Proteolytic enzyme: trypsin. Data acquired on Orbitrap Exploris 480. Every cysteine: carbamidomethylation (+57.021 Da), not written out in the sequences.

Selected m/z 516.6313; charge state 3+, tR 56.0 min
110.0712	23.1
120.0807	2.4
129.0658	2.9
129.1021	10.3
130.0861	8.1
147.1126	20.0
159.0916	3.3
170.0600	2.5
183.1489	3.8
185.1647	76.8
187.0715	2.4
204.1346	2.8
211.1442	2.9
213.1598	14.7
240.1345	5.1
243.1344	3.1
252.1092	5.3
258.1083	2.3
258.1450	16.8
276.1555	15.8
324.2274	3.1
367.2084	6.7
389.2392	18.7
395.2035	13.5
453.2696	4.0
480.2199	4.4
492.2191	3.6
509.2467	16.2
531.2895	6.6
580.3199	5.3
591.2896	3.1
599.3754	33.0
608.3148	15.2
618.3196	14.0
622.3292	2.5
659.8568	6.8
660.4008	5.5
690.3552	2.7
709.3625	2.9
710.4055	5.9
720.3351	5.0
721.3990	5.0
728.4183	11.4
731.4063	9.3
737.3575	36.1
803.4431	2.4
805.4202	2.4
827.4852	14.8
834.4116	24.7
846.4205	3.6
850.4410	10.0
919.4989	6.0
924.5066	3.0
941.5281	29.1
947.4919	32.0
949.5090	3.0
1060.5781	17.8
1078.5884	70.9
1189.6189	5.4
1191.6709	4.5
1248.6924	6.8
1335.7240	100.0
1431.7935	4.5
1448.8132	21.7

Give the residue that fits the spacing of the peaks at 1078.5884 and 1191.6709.
Here the gap is 113.0825, a match for leucine or isoleucine (L/I) with its residue mass of 113.0841.

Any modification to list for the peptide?
Nope.

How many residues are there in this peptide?
The peptide is 14 residues long.

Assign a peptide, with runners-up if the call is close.
1. VISGLHNVEPILEK [99%]

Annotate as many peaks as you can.
1335.7240 -> y12, 185.1647 -> a2, 1078.5884 -> y9, 599.3754 -> y5, 941.5281 -> y8, 110.0712 -> imm. H, 1448.8132 -> y13, 147.1126 -> y1, 389.2392 -> y3, 1060.5781 -> y9-H2O, 258.1450 -> y2-H2O, 276.1555 -> y2, 827.4852 -> y7, 213.1598 -> b2, 395.2035 -> SGLH internal, 728.4183 -> y6, 129.1021 -> y1-H2O, 130.0861 -> y1-NH3, 1248.6924 -> y11, 659.8568 -> y12-NH3^2+, 531.2895 -> y9-NH3^2+, 710.4055 -> y6-H2O, 252.1092 -> HN internal, 721.3990 -> b7, 1191.6709 -> y10, 1431.7935 -> y13-NH3, 480.2199 -> HNVE internal, 453.2696 -> EPIL internal, 183.1489 -> PI-CO internal, 243.1344 -> LE internal, 324.2274 -> PIL internal, 924.5066 -> y8-NH3, 949.5090 -> b9, 211.1442 -> PI internal, 803.4431 -> b8-NH3

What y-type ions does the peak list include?
y1, y2, y3, y5, y6, y7, y8, y9, y10, y11, y12 and y13.

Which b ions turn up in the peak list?
b2, b7 and b9.